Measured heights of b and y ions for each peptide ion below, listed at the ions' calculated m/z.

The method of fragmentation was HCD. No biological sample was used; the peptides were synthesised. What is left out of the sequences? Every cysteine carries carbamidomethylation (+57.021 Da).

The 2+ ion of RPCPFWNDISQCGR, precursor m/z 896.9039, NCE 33
  175.119 | 24 y1
  232.140 | 6 y2
  254.161 | 9 b2
  392.171 | 7 y3
  414.192 | 7 b3
  520.230 | 4 y4
  607.262 | 10 y5
  658.313 | 10 b5
  690.312 | 4 y11++
  720.346 | 94 y6
  818.853 | 8 y13++
  835.373 | 5 y7
  844.392 | 10 b6
  949.416 | 6 y8
  958.435 | 8 b7
  1073.462 | 100 b8
  1135.495 | 6 y9
  1186.546 | 17 b9
  1273.578 | 12 b10
  1379.616 | 27 y11
  1401.637 | 10 b11
  1539.647 | 10 y12
  1618.689 | 8 b13
  1636.699 | 29 y13

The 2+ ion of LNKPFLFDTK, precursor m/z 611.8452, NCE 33
  147.113 | 10 y1
  228.134 | 12 b2
  248.160 | 34 y2
  356.229 | 2 b3
  363.187 | 9 y3
  434.234 | 4 y7++
  453.282 | 1 b4
  498.282 | 7 y8++
  510.256 | 14 y4
  555.303 | 2 y9++
  600.350 | 1 b5
  623.340 | 12 y5
  770.408 | 10 y6
  867.461 | 100 y7
  975.530 | 3 b8
  995.556 | 12 y8
  1109.599 | 2 y9

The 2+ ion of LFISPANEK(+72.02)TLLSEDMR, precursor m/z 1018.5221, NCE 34
  175.119 | 58 y1
  261.160 | 89 b2
  306.159 | 100 y2
  374.244 | 8 b3
  421.186 | 14 y3
  637.261 | 32 y5
  750.345 | 32 y6
  788.388 | 8 y13++
  863.429 | 24 y7
  964.477 | 46 y8
  1164.593 | 33 y9
  1293.635 | 28 y10
  1407.678 | 22 y11
  1478.716 | 12 y12
  1575.768 | 71 y13
  1662.800 | 28 y14

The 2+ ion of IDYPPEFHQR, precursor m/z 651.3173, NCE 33
  175.119 | 8 y1
  229.118 | 20 b2
  303.178 | 5 y2
  358.677 | 2 y5++
  392.182 | 4 b3
  407.204 | 38 y6++
  440.236 | 6 y3
  455.730 | 100 y7++
  489.234 | 2 b4
  537.262 | 6 y8++
  587.305 | 16 y4
  716.347 | 8 y5
  813.400 | 85 y6
  910.453 | 70 y7
  1073.516 | 11 y8
  1188.543 | 9 y9

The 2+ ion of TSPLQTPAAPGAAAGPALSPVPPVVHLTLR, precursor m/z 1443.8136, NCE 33
  175.119 | 13 y1
  502.335 | 13 y4
  527.282 | 14 b5
  628.330 | 8 b6
  639.394 | 18 y5
  738.462 | 8 y6
  867.457 | 12 b9
  934.583 | 9 y8
  1010.589 | 21 y21++
  1031.636 | 100 y9
  1130.152 | 18 y24++
  1227.757 | 60 y11
  1314.789 | 38 y12
  1427.873 | 11 y13
  1595.963 | 22 y15
  1652.985 | 31 y16